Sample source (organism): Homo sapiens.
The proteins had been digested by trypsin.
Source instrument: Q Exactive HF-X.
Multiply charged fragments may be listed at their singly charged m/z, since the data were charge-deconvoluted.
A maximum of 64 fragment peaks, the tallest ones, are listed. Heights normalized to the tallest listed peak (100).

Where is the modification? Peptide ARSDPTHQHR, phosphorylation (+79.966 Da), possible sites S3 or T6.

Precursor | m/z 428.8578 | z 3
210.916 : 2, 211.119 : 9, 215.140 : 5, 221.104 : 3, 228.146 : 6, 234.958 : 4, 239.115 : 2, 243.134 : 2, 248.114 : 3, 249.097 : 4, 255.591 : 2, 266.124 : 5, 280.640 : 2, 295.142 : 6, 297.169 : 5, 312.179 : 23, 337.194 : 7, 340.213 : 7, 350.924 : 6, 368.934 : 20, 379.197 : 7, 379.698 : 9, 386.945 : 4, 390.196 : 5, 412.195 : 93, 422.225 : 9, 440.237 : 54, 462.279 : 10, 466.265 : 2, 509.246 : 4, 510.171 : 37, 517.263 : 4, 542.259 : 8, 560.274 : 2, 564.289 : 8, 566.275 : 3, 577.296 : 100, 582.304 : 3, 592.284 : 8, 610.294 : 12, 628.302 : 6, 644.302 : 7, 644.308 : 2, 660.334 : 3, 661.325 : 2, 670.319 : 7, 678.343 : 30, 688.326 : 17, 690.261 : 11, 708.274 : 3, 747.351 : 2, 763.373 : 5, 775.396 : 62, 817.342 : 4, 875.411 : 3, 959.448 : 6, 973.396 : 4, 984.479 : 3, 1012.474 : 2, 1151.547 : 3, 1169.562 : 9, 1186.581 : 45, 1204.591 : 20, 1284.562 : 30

ARS[+79.9663]DPTHQHR, with S3 as the site. When tested against b4 at 510.171, y5 at 678.343 and y6 at 775.396, the placement at S3 holds and the placement at T6 does not.

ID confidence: 99%
Annotated peaks: y4 (577.296), b4-H3PO4 (412.195), y6 (775.396), y3 (440.237), b4 (510.171), precursor (1284.562), y5 (678.343), y2 (312.179), b6-H3PO4 (610.294), b6-H2O (690.261), b2-NH3 (211.119), y3-H2O (422.225), y6-H2O^2 (379.197), b2 (228.146), y8-H3PO4 (959.448), int(HQ) (266.124), b3-H3PO4 (297.169), b5-H3PO4 (509.246), b8 (973.396), b6 (708.274), int(TH-H2O) (221.104), b8-H3PO4 (875.411), y5-H2O (660.334), y4-NH3 (560.274), b9-H3PO4 (1012.474), b7-H3PO4 (747.351), b4^2 (255.591), int(TH) (239.115), y5-NH3 (661.325), y4-NH3^2 (280.640)